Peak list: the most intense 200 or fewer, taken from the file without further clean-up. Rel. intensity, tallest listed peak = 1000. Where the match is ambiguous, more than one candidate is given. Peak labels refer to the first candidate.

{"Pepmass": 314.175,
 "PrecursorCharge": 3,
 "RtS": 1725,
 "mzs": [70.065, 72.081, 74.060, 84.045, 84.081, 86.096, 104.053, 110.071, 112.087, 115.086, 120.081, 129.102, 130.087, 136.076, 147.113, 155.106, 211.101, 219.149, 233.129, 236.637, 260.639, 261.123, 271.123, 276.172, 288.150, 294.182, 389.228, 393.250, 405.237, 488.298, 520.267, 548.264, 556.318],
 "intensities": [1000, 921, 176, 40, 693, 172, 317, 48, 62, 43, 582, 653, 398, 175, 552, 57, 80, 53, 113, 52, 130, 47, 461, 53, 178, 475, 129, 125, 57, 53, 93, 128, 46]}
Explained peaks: Imm-P = 70.065 | Imm-V = 72.081 | Imm-K-NH3 = 84.081 | y1-H2O = 129.102 | Imm-F = 120.081 | y1 = 147.113 | y2 = 294.182 | b2-NH3 = 271.123 | y1-NH3 = 130.087 | Imm-M = 104.053 | b2 = 288.150 | y1++ = 74.060 | Imm-Y = 136.076 | b4 = 548.264 | y3 = 393.250 | internal PY-CO = 233.129 | a4 = 520.267 | Imm-R-NH3 = 112.087 | y6++ = 405.237 | y2-H2O = 276.172 | internal PY = 261.123 | y4 = 556.318
Candidates, best first: {"MRPYVFK": 0.99}
Modified residues: none; Formula: C45H69N11O9S; Bond coverage: 6 of 6; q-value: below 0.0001; Protein: Small ribosomal subunit protein uS2 (Q8MPF7); Residues: 35-41; Protein's organism: Toxoplasma gondii; Measured neutral mass: 939.503 Da

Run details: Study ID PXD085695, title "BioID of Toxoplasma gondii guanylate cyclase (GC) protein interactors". Sample source (organism): Toxoplasma gondii RH. The peptides result from digestion with trypsin. The experiment used Q Exactive as its mass spectrometer.